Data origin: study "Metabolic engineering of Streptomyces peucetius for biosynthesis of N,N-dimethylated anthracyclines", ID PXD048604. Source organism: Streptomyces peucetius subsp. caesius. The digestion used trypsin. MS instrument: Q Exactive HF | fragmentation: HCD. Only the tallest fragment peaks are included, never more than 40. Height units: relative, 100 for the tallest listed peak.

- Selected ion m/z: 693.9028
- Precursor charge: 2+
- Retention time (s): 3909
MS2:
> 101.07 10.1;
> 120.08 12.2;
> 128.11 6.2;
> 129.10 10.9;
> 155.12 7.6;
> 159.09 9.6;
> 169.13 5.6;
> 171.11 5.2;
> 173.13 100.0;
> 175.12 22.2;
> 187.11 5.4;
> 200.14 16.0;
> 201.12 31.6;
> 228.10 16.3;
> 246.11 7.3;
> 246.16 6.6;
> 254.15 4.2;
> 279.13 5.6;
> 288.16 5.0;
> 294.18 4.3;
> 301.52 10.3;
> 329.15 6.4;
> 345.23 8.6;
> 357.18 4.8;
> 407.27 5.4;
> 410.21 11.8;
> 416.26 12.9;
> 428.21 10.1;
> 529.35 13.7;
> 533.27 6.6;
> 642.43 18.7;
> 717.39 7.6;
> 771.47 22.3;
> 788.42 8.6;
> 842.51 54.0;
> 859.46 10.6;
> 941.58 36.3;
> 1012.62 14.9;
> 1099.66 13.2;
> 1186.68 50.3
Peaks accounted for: 175.12 (y1); 246.16 (y2); 345.23 (y3); 416.26 (y4); 529.35 (y5); 642.43 (y6); 771.47 (y7); 842.51 (y8); 941.58 (y9); 1012.62 (y10); 1099.66 (y11); 1186.68 (y12); 201.12 (b2); 288.16 (b3); 357.18 (b4-H2O); 428.21 (b5-H2O); 173.13 (a2); 171.11 (int. AV); 187.11 (int. VS); 228.10 (int. SSA-H2O); 246.11 (int. SSA)
Candidate: TVSSAVAELLAVAR
Probability correct: 0.99
Monoisotopic mass: 1385.7878 Da | Protein: PBS lyase (OGH68_08030, A0ABY6I376) | Residues: 278-291 | Neutral mass: 1385.791 Da | Order not fixed by the main ion series: T1-V2